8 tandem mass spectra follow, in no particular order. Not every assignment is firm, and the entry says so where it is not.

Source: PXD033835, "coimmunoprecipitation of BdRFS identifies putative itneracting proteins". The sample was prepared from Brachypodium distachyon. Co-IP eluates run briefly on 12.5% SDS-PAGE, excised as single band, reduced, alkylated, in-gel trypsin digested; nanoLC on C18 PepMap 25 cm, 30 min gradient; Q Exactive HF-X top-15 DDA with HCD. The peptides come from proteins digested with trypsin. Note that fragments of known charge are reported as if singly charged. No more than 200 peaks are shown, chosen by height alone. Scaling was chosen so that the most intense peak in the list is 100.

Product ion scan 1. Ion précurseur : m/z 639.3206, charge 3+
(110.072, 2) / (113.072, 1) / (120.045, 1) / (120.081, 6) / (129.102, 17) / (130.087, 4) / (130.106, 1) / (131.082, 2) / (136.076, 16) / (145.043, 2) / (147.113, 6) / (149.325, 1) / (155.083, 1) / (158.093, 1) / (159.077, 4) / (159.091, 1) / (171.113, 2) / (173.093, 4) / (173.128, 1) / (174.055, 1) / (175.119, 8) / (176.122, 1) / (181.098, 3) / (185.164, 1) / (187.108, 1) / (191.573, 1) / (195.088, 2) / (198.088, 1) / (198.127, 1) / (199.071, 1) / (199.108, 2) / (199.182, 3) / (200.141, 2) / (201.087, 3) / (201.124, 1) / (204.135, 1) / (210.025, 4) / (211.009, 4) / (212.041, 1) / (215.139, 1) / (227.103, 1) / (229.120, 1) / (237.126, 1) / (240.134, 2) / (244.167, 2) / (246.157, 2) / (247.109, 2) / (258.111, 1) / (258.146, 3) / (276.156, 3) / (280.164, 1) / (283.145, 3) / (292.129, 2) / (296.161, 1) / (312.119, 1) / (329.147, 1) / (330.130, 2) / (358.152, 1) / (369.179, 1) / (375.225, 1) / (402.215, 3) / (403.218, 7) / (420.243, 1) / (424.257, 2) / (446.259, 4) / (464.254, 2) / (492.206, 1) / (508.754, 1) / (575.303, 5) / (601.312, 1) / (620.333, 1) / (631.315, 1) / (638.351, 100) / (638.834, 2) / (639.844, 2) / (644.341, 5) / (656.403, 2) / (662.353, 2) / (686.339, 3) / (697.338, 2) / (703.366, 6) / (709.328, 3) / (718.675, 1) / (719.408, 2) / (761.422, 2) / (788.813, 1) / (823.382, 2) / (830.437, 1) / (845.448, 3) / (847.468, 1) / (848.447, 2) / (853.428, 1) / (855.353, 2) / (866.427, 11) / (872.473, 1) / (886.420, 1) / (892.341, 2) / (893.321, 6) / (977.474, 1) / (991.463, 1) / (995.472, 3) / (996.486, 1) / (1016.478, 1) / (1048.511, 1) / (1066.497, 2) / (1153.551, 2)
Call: AKTYPTVSAEYQEAVEK selected as M+2 (99%)
Formula: C85H132N20O30
Share of listed intensity explained: 30%
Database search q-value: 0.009
Protein match: L-ascorbate peroxidase (LOC100838031, I1H6P1)
Position in protein: 2-18
Species: Brachypodium distachyon
Neutral mass: 1914.940 Da (M+2 peak)
What each peak is: 129.102 is y1-18; 130.087 is y1-17; 130.106 is y1-18+i; 136.076 is immonium Y; 147.113 is y1; 200.141 is b2; 258.146 is y2-18; 276.156 is y2; 329.147 is internal QEA; 375.225 is y3; 446.259 is y4; 464.254 is b4; 575.303 is y5; 644.341 is b6-18; 662.353 is b6; 686.339 is y6-17; 703.366 is y6; 761.422 is b7; 830.437 is b8-18; 848.447 is b8; 866.427 is y7; 977.474 is y8-18; 995.472 is y8; 1048.511 is y9-18; 1066.497 is y9; 1153.551 is y10

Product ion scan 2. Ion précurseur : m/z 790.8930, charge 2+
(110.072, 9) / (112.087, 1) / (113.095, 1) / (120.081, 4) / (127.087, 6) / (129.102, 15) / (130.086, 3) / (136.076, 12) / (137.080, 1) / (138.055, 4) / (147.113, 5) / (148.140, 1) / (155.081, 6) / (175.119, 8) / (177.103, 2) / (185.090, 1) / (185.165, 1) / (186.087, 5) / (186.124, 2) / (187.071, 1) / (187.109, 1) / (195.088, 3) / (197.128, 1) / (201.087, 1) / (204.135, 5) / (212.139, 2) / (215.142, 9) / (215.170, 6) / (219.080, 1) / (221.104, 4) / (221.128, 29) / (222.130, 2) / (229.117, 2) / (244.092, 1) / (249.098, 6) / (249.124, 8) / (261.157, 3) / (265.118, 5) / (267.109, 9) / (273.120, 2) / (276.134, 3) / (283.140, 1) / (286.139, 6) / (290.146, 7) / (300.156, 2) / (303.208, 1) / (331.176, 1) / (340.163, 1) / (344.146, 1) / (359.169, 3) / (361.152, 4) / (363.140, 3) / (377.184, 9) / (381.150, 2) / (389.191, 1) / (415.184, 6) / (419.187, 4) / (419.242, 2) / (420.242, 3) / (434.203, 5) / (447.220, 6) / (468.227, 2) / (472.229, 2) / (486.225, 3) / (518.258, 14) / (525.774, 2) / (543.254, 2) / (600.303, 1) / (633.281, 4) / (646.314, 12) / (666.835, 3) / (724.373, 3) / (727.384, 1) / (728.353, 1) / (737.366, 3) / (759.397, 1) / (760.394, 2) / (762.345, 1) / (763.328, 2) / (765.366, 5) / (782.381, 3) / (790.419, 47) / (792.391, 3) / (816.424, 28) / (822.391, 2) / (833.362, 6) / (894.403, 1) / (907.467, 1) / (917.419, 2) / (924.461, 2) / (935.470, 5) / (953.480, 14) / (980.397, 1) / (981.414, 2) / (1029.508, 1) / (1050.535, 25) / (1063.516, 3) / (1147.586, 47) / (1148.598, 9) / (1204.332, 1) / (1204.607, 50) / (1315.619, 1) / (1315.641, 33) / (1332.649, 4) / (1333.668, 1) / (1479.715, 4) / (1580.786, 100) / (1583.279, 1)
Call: TFQGPPHGIQVERD (99%)
Formula: C69H105N21O22
Share of listed intensity explained: 66%
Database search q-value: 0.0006
Neutral mass: 1579.771 Da
What each peak is: 110.072 is immonium H; 112.087 is immonium R-17; 120.081 is immonium F; 127.087 is internal GP-28; 155.081 is internal GP; 186.087 is internal QG; 195.088 is internal HG; 221.128 is a2; 222.130 is a2+i; 229.117 is internal VE; 249.124 is b2; 273.120 is y2-17; 276.134 is internal FQ; 283.140 is internal QGP; 290.146 is y2; 359.169 is b3-18; 377.184 is b3; 389.191 is internal GPPH; 419.187 is y3; 434.203 is b4; 518.258 is y4; 525.774 is y9^2; 646.314 is y5; 666.835 is y12^2; 724.373 is b13^2; 759.397 is y6; 765.366 is b7; 782.381 is parent-17^2; 816.424 is y7; 822.391 is b8; 935.470 is b9; 953.480 is y8; 1050.535 is y9; 1063.516 is b10; 1147.586 is y10; 1148.598 is y10+i; 1204.607 is y11; 1315.641 is y12-17; 1332.649 is y12; 1479.715 is y13; 1580.786 is parent

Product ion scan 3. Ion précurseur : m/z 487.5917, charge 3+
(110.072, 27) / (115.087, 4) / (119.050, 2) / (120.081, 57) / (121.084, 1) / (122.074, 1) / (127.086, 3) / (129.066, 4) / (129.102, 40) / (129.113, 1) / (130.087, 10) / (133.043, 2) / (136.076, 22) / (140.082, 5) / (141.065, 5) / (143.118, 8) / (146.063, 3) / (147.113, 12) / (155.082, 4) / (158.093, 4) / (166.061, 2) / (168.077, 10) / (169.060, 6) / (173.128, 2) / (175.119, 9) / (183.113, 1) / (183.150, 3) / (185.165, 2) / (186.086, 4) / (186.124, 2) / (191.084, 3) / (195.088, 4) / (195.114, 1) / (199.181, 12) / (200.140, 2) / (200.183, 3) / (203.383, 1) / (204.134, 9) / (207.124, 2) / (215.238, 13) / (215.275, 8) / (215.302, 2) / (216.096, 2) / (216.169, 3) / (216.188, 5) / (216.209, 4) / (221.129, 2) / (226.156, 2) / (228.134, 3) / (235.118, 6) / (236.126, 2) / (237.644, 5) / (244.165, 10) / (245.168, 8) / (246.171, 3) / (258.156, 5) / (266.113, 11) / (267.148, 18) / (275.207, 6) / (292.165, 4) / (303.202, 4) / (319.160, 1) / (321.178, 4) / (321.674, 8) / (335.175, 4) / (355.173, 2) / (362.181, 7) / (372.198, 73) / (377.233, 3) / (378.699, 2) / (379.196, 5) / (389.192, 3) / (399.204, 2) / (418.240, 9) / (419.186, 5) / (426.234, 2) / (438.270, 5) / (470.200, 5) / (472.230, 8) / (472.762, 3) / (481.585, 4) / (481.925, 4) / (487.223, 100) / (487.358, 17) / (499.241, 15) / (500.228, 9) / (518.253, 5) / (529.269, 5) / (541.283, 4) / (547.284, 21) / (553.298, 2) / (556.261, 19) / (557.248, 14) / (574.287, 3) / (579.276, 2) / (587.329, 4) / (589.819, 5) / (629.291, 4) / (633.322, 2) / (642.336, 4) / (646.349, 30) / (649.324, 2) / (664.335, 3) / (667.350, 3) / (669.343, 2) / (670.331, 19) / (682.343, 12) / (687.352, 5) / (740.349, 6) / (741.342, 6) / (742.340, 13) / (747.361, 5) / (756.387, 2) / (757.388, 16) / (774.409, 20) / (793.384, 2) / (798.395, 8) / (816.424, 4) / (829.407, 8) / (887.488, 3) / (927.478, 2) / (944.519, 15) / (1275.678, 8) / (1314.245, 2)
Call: QGPPHGIQVERDK (99%)
Formula: C62H101N21O20
Share of listed intensity explained: 41%
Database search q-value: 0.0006
Neutral mass: 1459.753 Da
What each peak is: 110.072 is immonium H; 127.086 is internal GP-28; 129.102 is y1-18; 129.113 is immonium R; 130.087 is y1-17; 147.113 is y1; 155.082 is internal GP; 158.093 is a2; 168.077 is b2-18; 169.060 is b2-17; 186.086 is b2; 195.088 is internal HG; 195.114 is internal PP; 200.140 is internal QV-28; 207.124 is internal PH-28; 228.134 is internal QV; 235.118 is internal PH; 266.113 is b3-17; 335.175 is b7-18^2; 362.181 is b4-18; 378.699 is y6-18^2; 379.196 is y6-17^2; 389.192 is internal GPPH; 399.204 is b8-18^2; 418.240 is y3; 472.762 is y8^2; 481.585 is parent-18^3; 481.925 is parent-17^3; 499.241 is b5-18; 500.228 is b5-17; 529.269 is y4-18; 541.283 is y9^2; 547.284 is y4; 556.261 is b6-18; 557.248 is b6-17; 589.819 is y10^2; 646.349 is y5; 649.324 is b12-17^2; 669.343 is b7-18; 670.331 is b7-17; 687.352 is b7; 756.387 is y6-18; 757.388 is y6-17; 774.409 is y6; 798.395 is b8-17; 887.488 is y7; 927.478 is y8-17; 944.519 is y8; 1275.678 is y11

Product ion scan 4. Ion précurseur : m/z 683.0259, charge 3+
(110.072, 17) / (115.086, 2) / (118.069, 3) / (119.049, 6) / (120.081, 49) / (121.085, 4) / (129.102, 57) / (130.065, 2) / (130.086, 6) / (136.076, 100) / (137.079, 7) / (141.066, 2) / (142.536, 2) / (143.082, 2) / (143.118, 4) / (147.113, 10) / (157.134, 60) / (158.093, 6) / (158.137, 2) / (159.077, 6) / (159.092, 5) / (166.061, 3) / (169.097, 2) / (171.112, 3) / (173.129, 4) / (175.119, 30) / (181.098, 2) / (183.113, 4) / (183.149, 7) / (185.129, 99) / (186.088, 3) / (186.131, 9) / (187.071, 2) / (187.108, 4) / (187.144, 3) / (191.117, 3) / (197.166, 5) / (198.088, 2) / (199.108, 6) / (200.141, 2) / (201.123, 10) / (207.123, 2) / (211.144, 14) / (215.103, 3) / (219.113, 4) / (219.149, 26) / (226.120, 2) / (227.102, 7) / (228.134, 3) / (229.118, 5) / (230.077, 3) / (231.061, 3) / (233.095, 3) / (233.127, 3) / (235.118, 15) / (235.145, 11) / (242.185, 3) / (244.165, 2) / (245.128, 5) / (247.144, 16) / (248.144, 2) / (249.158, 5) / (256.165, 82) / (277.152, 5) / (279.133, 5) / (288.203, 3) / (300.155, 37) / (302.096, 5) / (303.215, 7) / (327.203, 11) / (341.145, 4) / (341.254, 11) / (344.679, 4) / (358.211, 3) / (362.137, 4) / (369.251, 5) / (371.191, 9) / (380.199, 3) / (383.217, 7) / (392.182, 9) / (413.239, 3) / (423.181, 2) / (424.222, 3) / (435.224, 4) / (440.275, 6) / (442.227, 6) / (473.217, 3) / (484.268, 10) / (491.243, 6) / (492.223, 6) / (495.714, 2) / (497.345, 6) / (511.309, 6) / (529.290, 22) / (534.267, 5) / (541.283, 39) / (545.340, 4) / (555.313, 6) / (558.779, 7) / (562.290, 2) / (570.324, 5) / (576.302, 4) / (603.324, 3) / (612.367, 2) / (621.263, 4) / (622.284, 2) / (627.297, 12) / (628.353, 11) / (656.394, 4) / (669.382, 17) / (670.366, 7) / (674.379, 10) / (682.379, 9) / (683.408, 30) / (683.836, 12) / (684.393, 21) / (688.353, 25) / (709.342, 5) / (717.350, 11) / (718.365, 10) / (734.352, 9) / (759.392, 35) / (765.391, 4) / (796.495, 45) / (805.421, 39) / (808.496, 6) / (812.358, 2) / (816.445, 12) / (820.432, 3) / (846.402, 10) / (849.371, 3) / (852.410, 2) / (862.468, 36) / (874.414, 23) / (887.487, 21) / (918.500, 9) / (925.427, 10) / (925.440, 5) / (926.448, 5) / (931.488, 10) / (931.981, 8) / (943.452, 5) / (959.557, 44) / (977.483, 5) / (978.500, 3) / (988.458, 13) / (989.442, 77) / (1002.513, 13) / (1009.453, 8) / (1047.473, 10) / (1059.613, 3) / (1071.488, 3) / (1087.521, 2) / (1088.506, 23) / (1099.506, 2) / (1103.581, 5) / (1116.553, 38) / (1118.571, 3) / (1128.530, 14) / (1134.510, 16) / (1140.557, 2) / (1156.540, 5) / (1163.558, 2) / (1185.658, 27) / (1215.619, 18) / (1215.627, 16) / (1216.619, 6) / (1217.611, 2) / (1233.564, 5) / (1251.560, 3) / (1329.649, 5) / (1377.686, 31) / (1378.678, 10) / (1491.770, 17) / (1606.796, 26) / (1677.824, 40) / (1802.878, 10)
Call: KLAALADLYVN(+0.98)DAFGTAHR (98%)
Formula: C92H143N25O28
Share of listed intensity explained: 35%
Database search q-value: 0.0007
Protein match: Phosphoglycerate kinase (LOC100831948, I1HI25)
Position in protein: 210-228
Species: Brachypodium distachyon
Neutral mass: 2046.056 Da
What each peak is: 110.072 is immonium H; 120.081 is immonium F; 121.085 is immonium F+i; 136.076 is immonium Y; 137.079 is immonium Y+i; 158.093 is y1-17; 175.119 is y1; 242.185 is b2; 256.165 is internal LAA; 300.155 is internal LAD; 302.096 is internal N(+0.98)DA; 327.203 is internal AALA; 344.679 is y6^2; 369.251 is internal LAAL; 371.191 is y7-18^2; 380.199 is y7^2; 383.217 is y3; 392.182 is internal DLY; 413.239 is internal LADL; 484.268 is y4; 497.345 is b5; 541.283 is y5; 688.353 is y6; 759.392 is y7; 796.495 is b8; 874.414 is y8; 959.557 is b9; 989.442 is y9; 1071.488 is y10-17; 1088.506 is y10; 1233.564 is y11-18; 1251.560 is y11

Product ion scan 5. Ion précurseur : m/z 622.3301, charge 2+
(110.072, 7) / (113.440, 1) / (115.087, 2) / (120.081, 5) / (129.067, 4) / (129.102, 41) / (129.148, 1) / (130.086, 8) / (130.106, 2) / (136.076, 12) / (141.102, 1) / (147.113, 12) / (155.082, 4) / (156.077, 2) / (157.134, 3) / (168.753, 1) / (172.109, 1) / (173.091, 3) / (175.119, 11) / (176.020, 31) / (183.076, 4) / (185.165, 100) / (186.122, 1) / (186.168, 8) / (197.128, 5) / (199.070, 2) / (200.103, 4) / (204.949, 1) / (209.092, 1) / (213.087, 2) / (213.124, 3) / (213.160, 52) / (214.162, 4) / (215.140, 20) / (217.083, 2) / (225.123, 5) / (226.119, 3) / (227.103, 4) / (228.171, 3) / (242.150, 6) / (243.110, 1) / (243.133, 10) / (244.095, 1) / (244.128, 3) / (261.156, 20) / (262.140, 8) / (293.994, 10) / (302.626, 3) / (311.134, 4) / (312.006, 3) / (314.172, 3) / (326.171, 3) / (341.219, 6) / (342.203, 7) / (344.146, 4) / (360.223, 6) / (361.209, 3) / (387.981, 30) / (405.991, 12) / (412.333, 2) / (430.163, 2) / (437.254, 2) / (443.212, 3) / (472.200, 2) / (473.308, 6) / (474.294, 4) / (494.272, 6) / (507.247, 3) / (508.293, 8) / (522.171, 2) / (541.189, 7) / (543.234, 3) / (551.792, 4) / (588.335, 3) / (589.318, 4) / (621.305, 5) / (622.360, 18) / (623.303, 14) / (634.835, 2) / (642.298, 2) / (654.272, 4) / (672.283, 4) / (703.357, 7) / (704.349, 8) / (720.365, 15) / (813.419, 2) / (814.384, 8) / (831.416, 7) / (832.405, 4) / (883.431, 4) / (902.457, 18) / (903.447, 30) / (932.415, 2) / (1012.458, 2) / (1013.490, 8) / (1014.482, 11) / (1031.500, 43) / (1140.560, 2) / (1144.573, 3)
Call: VLQ(+0.98)AQDDLVNK (80%) or VLQAQ(+0.98)DDLVNK (10%) or VLQAQDDLVN(+0.98)K (5%)
Protein match: Vacuolar ATP synthase subunit E (LOC100841638, A0A0Q3GCU2)
Position in protein: 81-91
Species: Brachypodium distachyon
Neutral mass: 1242.646 Da
What each peak is, assuming the first: 129.102 is y1-18; 130.086 is y1-17; 130.106 is y1-18+i; 147.113 is y1; 172.109 is internal AQ-28; 185.165 is a2; 186.168 is a2+i; 200.103 is internal AQ; 213.160 is b2; 214.162 is b2+i; 215.140 is internal LQ(+0.98)-28; 243.133 is internal LQ(+0.98); 244.095 is internal QD; 244.128 is y2-17; 261.156 is y2; 314.172 is internal LQ(+0.98)A; 342.203 is b3; 344.146 is internal DDL; 360.223 is y3; 443.212 is internal DDLV; 472.200 is internal QDDL; 473.308 is y4; 507.247 is y9-18^2; 588.335 is y5; 703.357 is y6; 831.416 is y7; 902.457 is y8; 1013.490 is y9-18; 1014.482 is y9-17; 1031.500 is y9; 1144.573 is y10

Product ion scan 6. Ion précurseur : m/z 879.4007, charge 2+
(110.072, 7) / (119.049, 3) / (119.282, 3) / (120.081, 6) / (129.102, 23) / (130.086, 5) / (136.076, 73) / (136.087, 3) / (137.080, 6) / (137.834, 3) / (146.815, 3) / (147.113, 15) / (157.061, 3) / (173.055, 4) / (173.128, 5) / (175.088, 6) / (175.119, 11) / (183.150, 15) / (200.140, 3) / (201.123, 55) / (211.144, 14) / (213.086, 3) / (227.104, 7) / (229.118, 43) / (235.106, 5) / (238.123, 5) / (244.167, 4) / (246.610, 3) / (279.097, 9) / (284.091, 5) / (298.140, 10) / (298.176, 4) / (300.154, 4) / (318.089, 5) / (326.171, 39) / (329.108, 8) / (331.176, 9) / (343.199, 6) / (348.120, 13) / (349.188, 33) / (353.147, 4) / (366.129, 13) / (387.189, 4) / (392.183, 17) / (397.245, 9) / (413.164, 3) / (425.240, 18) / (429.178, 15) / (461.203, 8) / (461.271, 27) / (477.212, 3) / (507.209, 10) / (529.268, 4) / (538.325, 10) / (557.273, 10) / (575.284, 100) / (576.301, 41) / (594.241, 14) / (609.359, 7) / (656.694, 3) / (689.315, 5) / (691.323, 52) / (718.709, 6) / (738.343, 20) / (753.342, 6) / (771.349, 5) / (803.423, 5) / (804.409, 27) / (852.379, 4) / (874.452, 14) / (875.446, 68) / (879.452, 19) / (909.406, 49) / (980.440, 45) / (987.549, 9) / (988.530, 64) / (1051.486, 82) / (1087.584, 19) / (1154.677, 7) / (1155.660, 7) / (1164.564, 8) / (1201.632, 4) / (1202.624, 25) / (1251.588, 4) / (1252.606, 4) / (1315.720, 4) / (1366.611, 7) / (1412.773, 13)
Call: DLYDSIAAGNYPEW(+15.99)K (75%)
Neutral mass: 1756.787 Da
What each peak is: 129.102 is y1-18; 130.086 is y1-17; 136.076 is immonium Y; 137.080 is immonium Y+i; 147.113 is y1; 201.123 is a2; 227.104 is internal PE; 229.118 is b2; 279.097 is internal YD; 331.176 is y2-18; 343.199 is internal SIAA; 348.120 is internal YDS-18; 349.188 is y2; 366.129 is internal YDS; 387.189 is internal DSIA; 392.183 is b3; 429.178 is internal PEW(+15.99); 461.203 is y3-17; 507.209 is b4; 557.273 is y4-18; 575.284 is y4; 594.241 is b5; 689.315 is b6-18; 738.343 is y5; 852.379 is y6; 909.406 is y7; 980.440 is y8; 1051.486 is y9; 1164.564 is y10; 1251.588 is y11; 1366.611 is y12

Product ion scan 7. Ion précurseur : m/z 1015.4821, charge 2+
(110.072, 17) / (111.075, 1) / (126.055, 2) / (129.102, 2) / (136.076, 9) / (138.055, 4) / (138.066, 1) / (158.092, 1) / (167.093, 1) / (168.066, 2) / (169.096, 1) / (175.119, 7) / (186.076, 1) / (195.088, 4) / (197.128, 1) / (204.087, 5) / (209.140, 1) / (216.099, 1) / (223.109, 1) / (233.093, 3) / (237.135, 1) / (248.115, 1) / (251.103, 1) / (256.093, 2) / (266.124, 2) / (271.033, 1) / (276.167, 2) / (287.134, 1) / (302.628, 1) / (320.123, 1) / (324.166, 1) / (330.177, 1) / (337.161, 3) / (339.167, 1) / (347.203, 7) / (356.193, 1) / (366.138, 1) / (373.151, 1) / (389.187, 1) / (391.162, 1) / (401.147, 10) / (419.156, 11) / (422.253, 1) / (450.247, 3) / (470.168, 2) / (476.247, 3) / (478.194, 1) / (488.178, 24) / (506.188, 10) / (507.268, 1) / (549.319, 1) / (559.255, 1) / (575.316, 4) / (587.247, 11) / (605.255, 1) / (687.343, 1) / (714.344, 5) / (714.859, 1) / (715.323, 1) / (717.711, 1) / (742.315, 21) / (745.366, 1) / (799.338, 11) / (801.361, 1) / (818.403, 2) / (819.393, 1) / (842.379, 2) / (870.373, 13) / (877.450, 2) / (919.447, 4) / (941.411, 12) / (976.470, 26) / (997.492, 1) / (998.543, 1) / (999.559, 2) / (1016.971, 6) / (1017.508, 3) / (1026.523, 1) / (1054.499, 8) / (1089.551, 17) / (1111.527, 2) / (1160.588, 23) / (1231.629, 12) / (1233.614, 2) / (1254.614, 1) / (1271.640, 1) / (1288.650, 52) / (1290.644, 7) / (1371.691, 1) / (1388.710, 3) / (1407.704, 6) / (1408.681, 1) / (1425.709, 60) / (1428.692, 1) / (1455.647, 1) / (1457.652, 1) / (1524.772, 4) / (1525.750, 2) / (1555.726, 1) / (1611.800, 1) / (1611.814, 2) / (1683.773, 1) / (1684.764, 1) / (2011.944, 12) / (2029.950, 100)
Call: AN(-17.03)SYSVHGAALGTNEVEATR (70%)
Neutral mass: 2028.950 Da
What each peak is: 110.072 is immonium H; 111.075 is immonium H+i; 136.076 is immonium Y; 158.092 is y1-17; 167.093 is internal HG-28; 175.119 is y1; 195.088 is internal HG; 209.140 is internal VH-28; 216.099 is internal TN; 223.109 is internal SY-28; 233.093 is internal SY-18; 237.135 is internal VH; 251.103 is internal SY; 256.093 is b3; 266.124 is internal HGA; 276.167 is y2; 324.166 is internal SVH; 330.177 is y3-17; 337.161 is internal HGAA; 347.203 is y3; 391.162 is a4; 401.147 is b4-18; 419.156 is b4; 476.247 is y4; 478.194 is a5; 488.178 is b5-18; 506.188 is b5; 575.316 is y5; 587.247 is b6-18; 605.255 is b6; 742.315 is b7; 799.338 is b8; 818.403 is y7; 842.379 is b17^2; 870.373 is b9; 919.447 is y8; 941.411 is b10; 976.470 is y9; 1054.499 is b11; 1089.551 is y10; 1111.527 is b12; 1160.588 is y11; 1231.629 is y12; 1288.650 is y13; 1407.704 is y14-18; 1408.681 is y14-17; 1425.709 is y14; 1455.647 is b15; 1524.772 is y15; 1611.814 is y16; 1683.773 is b17; 1684.764 is b17+i; 2029.950 is parent

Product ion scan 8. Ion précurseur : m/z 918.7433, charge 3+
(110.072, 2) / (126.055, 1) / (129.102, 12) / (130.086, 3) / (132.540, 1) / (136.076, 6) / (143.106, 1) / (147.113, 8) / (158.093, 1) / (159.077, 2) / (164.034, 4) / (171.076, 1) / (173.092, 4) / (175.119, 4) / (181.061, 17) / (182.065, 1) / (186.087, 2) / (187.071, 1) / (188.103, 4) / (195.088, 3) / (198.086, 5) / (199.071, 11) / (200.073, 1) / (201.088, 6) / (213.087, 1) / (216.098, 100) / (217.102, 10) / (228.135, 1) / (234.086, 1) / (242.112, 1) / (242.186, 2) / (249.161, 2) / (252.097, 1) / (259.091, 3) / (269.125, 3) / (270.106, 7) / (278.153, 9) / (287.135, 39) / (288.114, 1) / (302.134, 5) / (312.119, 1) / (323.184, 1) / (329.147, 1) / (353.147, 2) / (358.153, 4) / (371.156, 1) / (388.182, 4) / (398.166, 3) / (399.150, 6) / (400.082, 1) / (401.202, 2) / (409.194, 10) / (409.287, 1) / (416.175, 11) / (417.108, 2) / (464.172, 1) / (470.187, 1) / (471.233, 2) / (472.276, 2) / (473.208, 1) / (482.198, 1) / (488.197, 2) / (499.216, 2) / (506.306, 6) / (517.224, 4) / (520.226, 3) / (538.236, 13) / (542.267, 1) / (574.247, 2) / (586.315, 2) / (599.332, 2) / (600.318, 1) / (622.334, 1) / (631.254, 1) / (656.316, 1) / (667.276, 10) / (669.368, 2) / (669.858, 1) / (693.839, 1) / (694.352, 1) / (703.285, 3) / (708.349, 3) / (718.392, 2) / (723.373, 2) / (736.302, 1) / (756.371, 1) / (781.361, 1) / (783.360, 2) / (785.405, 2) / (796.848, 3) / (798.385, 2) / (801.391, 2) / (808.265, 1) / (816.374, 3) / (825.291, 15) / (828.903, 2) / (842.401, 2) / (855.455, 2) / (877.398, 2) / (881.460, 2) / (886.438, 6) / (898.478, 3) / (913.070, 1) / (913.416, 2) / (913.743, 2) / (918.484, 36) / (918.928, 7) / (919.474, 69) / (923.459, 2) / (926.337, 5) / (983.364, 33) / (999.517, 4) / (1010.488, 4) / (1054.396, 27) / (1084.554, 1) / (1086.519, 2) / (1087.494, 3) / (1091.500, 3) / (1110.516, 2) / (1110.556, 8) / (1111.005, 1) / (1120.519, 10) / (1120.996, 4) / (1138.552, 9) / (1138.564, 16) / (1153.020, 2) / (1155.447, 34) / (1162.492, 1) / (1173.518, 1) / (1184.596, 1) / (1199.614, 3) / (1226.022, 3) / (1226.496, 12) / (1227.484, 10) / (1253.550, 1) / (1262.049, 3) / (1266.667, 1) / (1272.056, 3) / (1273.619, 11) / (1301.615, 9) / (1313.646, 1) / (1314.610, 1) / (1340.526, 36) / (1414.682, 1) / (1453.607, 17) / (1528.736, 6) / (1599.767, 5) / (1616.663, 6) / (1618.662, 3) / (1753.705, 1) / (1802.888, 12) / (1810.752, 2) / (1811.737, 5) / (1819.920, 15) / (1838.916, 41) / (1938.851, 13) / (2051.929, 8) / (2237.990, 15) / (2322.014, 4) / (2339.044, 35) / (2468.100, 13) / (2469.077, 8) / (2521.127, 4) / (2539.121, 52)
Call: SQAETGEIKGHYLNATAGTC(+57.02)E(-18.01)EM(+15.99)MK (40%) or SQAETGEIKGHYLNATAGTC(+57.02)EE(-18.01)M(+15.99)MK (40%)
Neutral mass: 2753.208 Da
What each peak is, assuming the first: 110.072 is immonium H; 129.102 is y1-18; 130.086 is y1-17; 136.076 is immonium Y; 147.113 is y1; 158.093 is internal NA-28; 159.077 is internal TG; 173.092 is internal AT; 186.087 is internal NA; 187.071 is internal GE; 188.103 is a2; 195.088 is internal GH; 198.086 is b2-18; 199.071 is b2-17; 200.073 is b2-17+i; 201.088 is internal AE; 216.098 is b2; 217.102 is b2+i; 228.135 is internal LN; 242.186 is internal IK; 269.125 is b3-18; 270.106 is b3-17; 278.153 is y2; 287.135 is b3; 302.134 is internal AET; 323.184 is internal KGH; 329.147 is internal QAE; 358.153 is internal GHY; 388.182 is a4; 398.166 is b4-18; 399.150 is b4-17; 401.202 is internal TGEI; 416.175 is b4; 471.233 is internal GHYL; 499.216 is b5-18; 517.224 is b5; 574.247 is b6; 703.285 is b7; 808.265 is y6-17; 816.374 is b8; 825.291 is y6; 842.401 is b16-17^2; 886.438 is b17^2; 913.070 is parent-17^3; 926.337 is y7; 983.364 is y8; 1054.396 is y9; 1110.556 is a11; 1138.552 is b11; 1155.447 is y10; 1162.492 is y11-64; 1226.022 is y22-17^2; 1226.496 is y11; 1273.619 is a12; 1301.615 is b12; 1340.526 is y12; 1414.682 is b13; 1453.607 is y13; 1528.736 is b14; 1599.767 is b15; 1616.663 is y14; 1810.752 is y16; 1938.851 is y17; 2051.929 is y18; 2237.990 is y20; 2322.014 is y21-17; 2339.044 is y21; 2468.100 is y22; 2521.127 is y23-18; 2539.121 is y23